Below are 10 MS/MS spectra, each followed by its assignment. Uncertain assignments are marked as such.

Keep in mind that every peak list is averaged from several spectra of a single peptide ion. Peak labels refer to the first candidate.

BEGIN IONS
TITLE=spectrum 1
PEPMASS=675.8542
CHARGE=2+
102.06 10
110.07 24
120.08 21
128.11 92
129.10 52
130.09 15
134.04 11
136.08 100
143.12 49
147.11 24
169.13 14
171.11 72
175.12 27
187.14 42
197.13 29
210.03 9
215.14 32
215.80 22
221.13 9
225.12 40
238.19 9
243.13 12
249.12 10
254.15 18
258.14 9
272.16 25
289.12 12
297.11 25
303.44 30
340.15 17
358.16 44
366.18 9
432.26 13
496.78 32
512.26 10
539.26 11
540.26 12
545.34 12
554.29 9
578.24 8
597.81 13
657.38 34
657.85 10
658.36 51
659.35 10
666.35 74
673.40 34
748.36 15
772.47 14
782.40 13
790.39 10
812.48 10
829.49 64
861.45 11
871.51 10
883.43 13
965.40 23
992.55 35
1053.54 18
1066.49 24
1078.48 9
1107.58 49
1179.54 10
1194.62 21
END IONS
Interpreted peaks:
ion	m/z
y1	147.11
y3	432.26
y4	545.34
y5	673.40
y6	772.47
y7	829.49
y8	992.55
y8++	496.78
y9	1107.58
y9++	554.29
y10	1194.62
y10++	597.81
y1-NH3	130.09
y2-H2O	258.14
a1	129.10
E immonium	102.06
Y immonium	136.08
Possible identities:
1. [+43.0058]-LSDYGVQLREK, secure, 99%
Share of listed intensity explained: 32%

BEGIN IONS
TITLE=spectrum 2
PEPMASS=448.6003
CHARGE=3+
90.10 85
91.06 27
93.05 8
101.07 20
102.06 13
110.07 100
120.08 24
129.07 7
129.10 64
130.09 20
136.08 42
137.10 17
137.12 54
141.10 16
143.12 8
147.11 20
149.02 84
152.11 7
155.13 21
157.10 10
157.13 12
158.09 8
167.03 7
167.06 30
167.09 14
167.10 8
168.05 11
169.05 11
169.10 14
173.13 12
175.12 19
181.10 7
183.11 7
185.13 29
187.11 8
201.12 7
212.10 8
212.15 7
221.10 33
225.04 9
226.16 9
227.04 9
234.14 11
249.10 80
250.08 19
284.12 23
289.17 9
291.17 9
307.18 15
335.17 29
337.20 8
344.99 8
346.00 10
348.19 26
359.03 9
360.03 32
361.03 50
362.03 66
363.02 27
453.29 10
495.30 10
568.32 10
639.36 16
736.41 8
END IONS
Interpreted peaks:
ion	m/z
y1	155.13
y2	226.16
y4	453.29
y5	568.32
y6	639.36
y7	736.41
b5	495.30
y1-H2O	137.12
y3-NH3	337.20
Q immonium	101.07
Possible identities:
1. K[+8.0142]AVSTLPADVQAK[+8.0142], probable, 90%
Share of listed intensity explained: 12%

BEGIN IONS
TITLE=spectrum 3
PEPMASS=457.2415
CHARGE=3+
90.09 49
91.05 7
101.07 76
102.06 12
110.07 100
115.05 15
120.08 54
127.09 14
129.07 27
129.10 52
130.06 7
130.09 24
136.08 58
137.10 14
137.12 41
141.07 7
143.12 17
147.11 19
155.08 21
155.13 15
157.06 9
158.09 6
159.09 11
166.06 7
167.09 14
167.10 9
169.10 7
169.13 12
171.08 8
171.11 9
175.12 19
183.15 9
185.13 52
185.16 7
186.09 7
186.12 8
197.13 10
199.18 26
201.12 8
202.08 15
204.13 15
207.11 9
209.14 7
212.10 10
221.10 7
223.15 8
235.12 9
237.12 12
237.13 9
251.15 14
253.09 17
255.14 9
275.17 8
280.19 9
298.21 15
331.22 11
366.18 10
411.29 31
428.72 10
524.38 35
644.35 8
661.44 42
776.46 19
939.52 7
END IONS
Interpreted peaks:
ion	m/z
y1	185.13
y2	298.21
y3	411.29
y4	524.38
y5	661.44
y5++	331.22
y6	776.46
y7	939.52
b2	129.07
a2	101.07
internal-DHL	366.18
H immonium	110.07
Y immonium	136.08
Possible identities:
1. GASNTYDHLIIR[+10.0083], secure, 99%
Share of listed intensity explained: 40%

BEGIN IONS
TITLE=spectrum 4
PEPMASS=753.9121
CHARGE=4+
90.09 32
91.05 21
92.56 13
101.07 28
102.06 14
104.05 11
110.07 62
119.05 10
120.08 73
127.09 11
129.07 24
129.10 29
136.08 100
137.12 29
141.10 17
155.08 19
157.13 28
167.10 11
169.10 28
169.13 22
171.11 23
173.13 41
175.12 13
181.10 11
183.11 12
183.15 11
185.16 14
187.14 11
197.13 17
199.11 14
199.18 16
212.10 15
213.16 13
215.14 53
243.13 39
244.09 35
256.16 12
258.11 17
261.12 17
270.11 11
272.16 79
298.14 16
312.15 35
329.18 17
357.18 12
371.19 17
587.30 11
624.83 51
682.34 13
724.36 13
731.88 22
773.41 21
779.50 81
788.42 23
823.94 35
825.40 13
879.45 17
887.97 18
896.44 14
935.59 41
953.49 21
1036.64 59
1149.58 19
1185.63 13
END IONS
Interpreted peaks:
ion	m/z
y2	272.16
y5	587.30
y6	724.36
y7	825.40
y8	896.44
y11	1149.58
y22++	1185.63
b2	243.13
b3-H2O	312.15
a2	215.14
internal-PAE	298.14
internal-GVAT	329.18
E immonium	102.06
H immonium	110.07
Y immonium	136.08
Possible identities:
1. IESLVTPAELALR[+10.0083]YPVTPGVATHVTDSR[+10.0083], probable, 90%
Share of listed intensity explained: 30%

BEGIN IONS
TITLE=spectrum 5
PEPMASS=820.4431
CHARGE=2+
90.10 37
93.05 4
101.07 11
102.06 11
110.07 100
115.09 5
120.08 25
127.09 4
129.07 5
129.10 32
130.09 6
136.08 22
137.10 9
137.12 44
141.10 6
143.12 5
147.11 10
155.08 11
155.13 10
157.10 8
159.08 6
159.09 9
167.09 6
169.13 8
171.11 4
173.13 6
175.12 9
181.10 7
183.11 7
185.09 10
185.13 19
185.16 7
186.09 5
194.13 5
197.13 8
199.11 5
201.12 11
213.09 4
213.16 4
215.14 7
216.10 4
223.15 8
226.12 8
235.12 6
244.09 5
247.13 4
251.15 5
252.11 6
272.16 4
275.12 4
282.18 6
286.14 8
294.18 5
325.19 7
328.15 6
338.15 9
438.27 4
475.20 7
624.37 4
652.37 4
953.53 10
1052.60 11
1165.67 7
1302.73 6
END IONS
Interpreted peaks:
ion	m/z
y1	185.13
y9	953.53
y10	1052.60
y11	1165.67
y12	1302.73
b3	338.15
b4	475.20
a1	102.06
internal-VGE	286.14
H immonium	110.07
Possible identities:
1. EAHHIVGEAVVEAIR[+10.0083], probable, 90%
Share of listed intensity explained: 28%

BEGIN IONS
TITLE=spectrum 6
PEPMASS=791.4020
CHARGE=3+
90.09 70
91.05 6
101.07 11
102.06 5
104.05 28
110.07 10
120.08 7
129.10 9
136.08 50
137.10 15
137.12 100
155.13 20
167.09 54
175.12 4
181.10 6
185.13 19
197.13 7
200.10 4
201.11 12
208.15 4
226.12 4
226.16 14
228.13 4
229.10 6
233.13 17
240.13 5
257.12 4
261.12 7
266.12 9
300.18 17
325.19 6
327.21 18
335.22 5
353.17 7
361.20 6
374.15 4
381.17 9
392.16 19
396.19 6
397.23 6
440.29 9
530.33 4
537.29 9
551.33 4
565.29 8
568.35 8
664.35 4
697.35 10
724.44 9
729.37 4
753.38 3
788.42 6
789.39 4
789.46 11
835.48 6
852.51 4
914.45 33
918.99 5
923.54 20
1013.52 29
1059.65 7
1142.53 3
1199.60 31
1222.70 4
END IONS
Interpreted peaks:
ion	m/z
b2	229.10
b3	392.16
b3-H2O	374.15
a2	201.11
Q immonium	101.07
E immonium	102.06
M immonium	104.05
Y immonium	136.08
Possible identities:
1. MPYKGSVENGAYK[+15.9949]AQGVQLTAK[+15.9949], uncertain, 60%

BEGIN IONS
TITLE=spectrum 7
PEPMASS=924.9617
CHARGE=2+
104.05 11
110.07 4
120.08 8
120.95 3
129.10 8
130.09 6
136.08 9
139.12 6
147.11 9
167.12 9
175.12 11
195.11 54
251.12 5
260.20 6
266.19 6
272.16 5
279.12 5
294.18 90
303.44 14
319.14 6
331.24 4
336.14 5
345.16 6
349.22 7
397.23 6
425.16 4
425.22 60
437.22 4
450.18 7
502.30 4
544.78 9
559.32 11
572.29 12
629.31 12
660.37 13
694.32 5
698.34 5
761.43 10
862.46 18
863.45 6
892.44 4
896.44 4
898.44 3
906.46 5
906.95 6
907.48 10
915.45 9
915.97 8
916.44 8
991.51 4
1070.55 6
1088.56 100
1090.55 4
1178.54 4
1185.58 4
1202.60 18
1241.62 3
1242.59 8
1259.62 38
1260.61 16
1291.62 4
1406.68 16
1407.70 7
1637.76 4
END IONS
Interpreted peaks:
ion	m/z
y1	147.11
y2	260.20
y3	331.24
y5	502.30
y6	559.32
y7	660.37
y8	761.43
y9	862.46
y10	991.51
y11	1088.56
y11++	544.78
y12	1202.60
y13	1259.62
y14	1406.68
y1-H2O	129.10
y1-NH3	130.09
y11-H2O	1070.55
y12-NH3	1185.58
y13-H2O	1241.62
y13-NH3	1242.59
b2-H2O	195.11
b3-H2O	294.18
b4-H2O	425.22
b5-H2O	572.29
b6-H2O	629.31
precursor-H2O++	915.97
precursor-NH3++	916.44
internal-MF-CO	251.12
internal-MF	279.12
internal-FGN	319.14
internal-MFG	336.14
internal-MFGN	450.18
M immonium	104.05
F immonium	120.08
y13 13C	1260.61
y14 13C	1407.70
Possible identities:
1. [+42.0106]-IGVMFGNPETTTGGNALK, secure, 99%
Share of listed intensity explained: 79%

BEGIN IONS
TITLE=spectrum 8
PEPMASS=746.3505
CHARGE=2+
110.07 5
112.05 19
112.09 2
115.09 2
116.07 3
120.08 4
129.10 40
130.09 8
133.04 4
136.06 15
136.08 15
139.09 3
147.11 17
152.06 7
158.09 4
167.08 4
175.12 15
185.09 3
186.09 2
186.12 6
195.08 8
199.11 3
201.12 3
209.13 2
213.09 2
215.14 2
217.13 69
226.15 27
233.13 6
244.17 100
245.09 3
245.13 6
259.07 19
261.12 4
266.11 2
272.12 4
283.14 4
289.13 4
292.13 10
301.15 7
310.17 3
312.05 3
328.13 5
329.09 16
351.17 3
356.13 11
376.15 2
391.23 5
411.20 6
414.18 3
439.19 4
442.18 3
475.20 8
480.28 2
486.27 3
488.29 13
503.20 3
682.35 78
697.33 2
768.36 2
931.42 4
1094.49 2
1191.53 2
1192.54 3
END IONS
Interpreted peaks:
ion	m/z
y1	147.11
y2	310.17
y4	480.28
y6	697.33
y7	768.36
y8	931.42
y9	1094.49
y10	1191.53
b2	186.12
b3	301.15
y1-H2O	129.10
y1-NH3	130.09
b3-H2O	283.14
C(cam) immonium	133.04
Y immonium	136.08
Possible identities:
1. GKDPYYAGC[+57.0215]GLYK, probable, 90%
Share of listed intensity explained: 18%

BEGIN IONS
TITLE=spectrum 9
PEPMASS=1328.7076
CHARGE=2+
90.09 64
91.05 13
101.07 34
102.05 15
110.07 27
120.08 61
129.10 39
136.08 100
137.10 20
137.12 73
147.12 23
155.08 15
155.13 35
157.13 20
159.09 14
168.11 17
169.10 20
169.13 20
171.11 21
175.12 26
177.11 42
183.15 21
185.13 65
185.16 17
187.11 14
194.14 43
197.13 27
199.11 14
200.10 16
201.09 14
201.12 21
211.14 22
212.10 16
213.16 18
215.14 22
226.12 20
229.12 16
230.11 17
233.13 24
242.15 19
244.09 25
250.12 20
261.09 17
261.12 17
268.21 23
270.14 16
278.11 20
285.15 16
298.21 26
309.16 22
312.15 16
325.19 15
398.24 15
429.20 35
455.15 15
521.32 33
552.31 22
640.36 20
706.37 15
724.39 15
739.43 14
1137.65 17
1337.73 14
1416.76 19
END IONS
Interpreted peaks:
ion	m/z
b2	213.16
a2	185.16
E immonium	102.05
Y immonium	136.08
Possible identities:
1. LVK[+56.0262]DYLDGVDVAEGELVVLENVR[+56.0262], uncertain, 60%
2. ILGFTWNRLYQGINVHNAERVR, outside chance, 5%

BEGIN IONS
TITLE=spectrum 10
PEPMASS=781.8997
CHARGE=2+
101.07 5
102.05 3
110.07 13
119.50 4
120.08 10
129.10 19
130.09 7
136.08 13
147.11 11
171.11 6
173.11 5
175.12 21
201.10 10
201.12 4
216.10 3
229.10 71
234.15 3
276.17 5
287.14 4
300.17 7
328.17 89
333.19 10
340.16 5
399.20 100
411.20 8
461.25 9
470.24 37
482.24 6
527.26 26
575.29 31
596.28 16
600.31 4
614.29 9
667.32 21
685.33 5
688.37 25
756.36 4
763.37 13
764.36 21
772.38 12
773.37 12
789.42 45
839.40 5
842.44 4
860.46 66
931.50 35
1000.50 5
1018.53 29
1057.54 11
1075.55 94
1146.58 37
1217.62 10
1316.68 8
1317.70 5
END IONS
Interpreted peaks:
ion	m/z
y1	175.12
y2	276.17
y3	333.19
y4	461.25
y5	575.29
y6	688.37
y7	789.42
y8	860.46
y9	931.50
y10	1018.53
y11	1075.55
y12	1146.58
y13	1217.62
y8-H2O	842.44
y11-H2O	1057.54
y13-H2O++	600.31
b2-H2O	229.10
b3-H2O	328.17
b4-H2O	399.20
b5-H2O	470.24
b6-H2O	527.26
b7-H2O	614.29
b8-H2O	685.33
b9-H2O	756.36
internal-VA	171.11
internal-AGS	216.10
internal-QGT	287.14
Q immonium	101.07
F immonium	120.08
Possible identities:
1. [+42.0106]-FGVAAGSAATLNQGTR, secure, 99%
Share of listed intensity explained: 77%

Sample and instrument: This sample is of Escherichia coli origin. Fragmentation used: HCD.